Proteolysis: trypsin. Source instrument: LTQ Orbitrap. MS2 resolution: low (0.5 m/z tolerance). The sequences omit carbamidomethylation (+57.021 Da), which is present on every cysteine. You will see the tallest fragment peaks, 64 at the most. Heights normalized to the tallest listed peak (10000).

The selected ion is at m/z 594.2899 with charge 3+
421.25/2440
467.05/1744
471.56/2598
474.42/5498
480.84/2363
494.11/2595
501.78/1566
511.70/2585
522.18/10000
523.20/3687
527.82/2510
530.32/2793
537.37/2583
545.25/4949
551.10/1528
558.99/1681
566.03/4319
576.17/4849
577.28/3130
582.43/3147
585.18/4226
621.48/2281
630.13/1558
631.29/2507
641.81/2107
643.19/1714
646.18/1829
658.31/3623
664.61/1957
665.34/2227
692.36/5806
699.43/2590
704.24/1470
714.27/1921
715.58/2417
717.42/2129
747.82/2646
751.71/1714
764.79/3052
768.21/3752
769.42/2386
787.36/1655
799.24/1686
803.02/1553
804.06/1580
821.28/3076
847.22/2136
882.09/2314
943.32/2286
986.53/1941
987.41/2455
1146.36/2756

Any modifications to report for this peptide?
No modifications to list.

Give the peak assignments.
421.25 (y3 +CNK), 522.18 (y4 +T), 692.36 (y6 +GI), 821.28 (y7 +E), 511.70 (y9 2+ +SL), 641.81 (y11 2+ +FN), 799.24 (y14 2+ +ENA), 646.18 (b6), 847.22 (b8 +NS), 480.84 (b9 2+ +L), 545.25 (b10 2+ +E), 1146.36 (b11 +G), 630.13 (b12 2+ +I), 621.48 (b12-H2O 2+), 523.20 (y4 isotope)

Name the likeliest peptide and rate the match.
{"ALENAFNSLEGITCNK": "99%"}